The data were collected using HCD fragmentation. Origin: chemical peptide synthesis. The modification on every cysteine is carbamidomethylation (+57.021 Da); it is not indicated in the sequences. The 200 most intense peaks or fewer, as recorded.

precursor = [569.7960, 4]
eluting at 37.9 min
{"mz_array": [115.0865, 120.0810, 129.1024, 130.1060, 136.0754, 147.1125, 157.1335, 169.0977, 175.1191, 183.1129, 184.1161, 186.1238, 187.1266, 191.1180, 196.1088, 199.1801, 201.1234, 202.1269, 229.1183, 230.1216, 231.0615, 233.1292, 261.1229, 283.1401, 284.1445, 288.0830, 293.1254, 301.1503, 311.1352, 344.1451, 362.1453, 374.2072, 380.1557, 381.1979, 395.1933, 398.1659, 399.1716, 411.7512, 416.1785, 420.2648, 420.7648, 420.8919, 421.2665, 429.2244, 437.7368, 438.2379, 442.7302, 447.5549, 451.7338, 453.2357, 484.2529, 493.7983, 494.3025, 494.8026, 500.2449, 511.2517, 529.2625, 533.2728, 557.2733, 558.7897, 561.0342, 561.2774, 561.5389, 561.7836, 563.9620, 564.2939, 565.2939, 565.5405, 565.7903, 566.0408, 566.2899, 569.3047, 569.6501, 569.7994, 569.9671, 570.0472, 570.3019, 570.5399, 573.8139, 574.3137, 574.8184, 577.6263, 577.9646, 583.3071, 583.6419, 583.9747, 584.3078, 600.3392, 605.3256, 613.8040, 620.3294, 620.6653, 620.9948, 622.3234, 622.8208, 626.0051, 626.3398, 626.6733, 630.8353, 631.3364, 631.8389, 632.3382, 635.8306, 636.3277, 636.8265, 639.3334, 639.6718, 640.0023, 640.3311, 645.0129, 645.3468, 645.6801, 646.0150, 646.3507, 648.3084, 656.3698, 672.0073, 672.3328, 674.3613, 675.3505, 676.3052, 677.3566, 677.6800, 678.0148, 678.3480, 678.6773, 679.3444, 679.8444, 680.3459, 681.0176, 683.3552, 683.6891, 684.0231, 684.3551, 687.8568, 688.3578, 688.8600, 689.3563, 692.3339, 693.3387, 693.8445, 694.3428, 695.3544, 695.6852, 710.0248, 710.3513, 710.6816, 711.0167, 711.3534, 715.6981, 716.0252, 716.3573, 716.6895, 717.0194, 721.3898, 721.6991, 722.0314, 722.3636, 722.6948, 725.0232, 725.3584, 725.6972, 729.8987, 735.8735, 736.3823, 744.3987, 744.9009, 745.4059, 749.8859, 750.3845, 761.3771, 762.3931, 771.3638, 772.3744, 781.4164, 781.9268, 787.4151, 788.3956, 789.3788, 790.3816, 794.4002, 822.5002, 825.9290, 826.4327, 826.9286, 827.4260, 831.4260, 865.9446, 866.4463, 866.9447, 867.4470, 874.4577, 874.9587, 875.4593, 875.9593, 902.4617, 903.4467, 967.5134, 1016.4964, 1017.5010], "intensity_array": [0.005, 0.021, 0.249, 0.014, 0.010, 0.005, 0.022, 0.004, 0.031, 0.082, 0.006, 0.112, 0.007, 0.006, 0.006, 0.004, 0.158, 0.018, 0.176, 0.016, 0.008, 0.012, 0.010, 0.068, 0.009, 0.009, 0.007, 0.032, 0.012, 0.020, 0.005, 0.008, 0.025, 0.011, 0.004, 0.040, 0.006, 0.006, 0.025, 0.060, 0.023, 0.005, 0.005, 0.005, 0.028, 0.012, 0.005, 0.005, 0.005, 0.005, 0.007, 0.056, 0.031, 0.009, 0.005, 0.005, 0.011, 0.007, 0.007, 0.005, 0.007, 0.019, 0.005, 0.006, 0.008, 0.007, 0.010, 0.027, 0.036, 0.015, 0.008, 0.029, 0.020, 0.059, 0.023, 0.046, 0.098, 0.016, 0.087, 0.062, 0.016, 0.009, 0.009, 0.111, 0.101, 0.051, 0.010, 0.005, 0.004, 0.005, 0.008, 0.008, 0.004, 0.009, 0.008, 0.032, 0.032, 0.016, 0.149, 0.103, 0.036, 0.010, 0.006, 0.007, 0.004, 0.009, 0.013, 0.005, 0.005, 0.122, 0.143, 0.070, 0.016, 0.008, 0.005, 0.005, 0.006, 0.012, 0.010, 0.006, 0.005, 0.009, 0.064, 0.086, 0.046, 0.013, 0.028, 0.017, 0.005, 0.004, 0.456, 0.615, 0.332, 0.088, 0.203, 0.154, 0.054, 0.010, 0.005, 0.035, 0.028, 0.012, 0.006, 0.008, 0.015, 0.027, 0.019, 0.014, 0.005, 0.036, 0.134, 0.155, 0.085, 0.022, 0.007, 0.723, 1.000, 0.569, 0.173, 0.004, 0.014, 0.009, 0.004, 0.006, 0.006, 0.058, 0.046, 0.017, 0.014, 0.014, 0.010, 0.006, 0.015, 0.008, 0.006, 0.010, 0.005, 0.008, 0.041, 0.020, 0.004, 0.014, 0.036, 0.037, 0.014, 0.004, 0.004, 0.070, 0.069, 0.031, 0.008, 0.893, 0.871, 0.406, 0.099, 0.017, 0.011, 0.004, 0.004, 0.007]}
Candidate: LDDGKPYLNNCFPARNLLR (confident)
Mods: only the fixed ones
Mass error: +0.8 ppm
Explained intensity: 83%
Cleavages seen: 13 of 18
Neutral mass: 2275.155 Da
Peak identities: imm. F at 120.08, imm. Y at 136.08, internal-PA at 169.10, y1 at 175.12, internal-GK at 186.12, internal-GK isotope at 187.13, a2 at 201.12, a2 isotope at 202.13, b2 at 229.12, b2 isotope at 230.12, internal-DD at 231.06, internal-PY-CO at 233.13, internal-PY at 261.12, internal-DDG at 288.08, internal-DGK at 301.15, b3 at 344.15, internal-PYL at 374.21, b7^2 at 395.19, y7-NH3^2 at 411.75, internal-DDGK at 416.18, y7^2 at 420.26, y7^2 isotope at 420.76, y10^3 at 420.89, y7^2 2nd isotope at 421.27, b8-H2O^2 at 442.73, b8^2 at 451.73, y8^2 at 493.80, y8^2 isotope at 494.30, y8^2 2nd isotope at 494.80, b9-NH3^2 at 500.24, b5-H2O at 511.25, b5 at 529.26, prec-H2O^4 at 565.29, prec-NH3^4 at 565.54, prec-NH3^4 isotope at 565.79, prec-NH3^4 2nd isotope at 566.04, prec-NH3^4 3rd isotope at 566.29, prec^4 at 569.80, prec^4 isotope at 570.05, prec^4 2nd isotope at 570.30, y9^2 at 573.81, y9^2 isotope at 574.31, y9^2 2nd isotope at 574.82, y14^3 at 583.31, y14^3 isotope at 583.64, y14^3 2nd isotope at 583.97, y14^3 3rd isotope at 584.31, y10-NH3^2 at 622.32, y10-NH3^2 isotope at 622.82, y15^3 at 626.01, y15^3 isotope at 626.34, y15^3 2nd isotope at 626.67, y10^2 at 630.84, y10^2 isotope at 631.34, y10^2 2nd isotope at 631.84, y10^2 3rd isotope at 632.34, y16^3 at 645.01, y16^3 isotope at 645.35, y16^3 2nd isotope at 645.68, y16^3 3rd isotope at 646.02, y17^3 at 683.36, y17^3 isotope at 683.69, y17^3 2nd isotope at 684.02, y17^3 3rd isotope at 684.36, y11^2 at 687.86, y11^2 isotope at 688.36, y11^2 2nd isotope at 688.86, y11^2 3rd isotope at 689.36, y18^3 at 721.70, y18^3 isotope at 722.03, y18^3 2nd isotope at 722.36, y18^3 3rd isotope at 722.69, y12^2 at 744.40, y12^2 isotope at 744.90, y12^2 2nd isotope at 745.41, b7-H2O at 771.36, b7 at 789.38, b7 isotope at 790.38, y7-NH3 at 822.50, y13^2 at 825.93, y13^2 isotope at 826.43, y13^2 2nd isotope at 826.93, y13^2 3rd isotope at 827.43, y14-NH3^2 at 865.94, y14-NH3^2 isotope at 866.45, y14-NH3^2 2nd isotope at 866.94, y14-NH3^2 3rd isotope at 867.45, y14^2 at 874.46, y14^2 isotope at 874.96, y14^2 2nd isotope at 875.46, y14^2 3rd isotope at 875.96, b8 at 902.46, b9 at 1016.50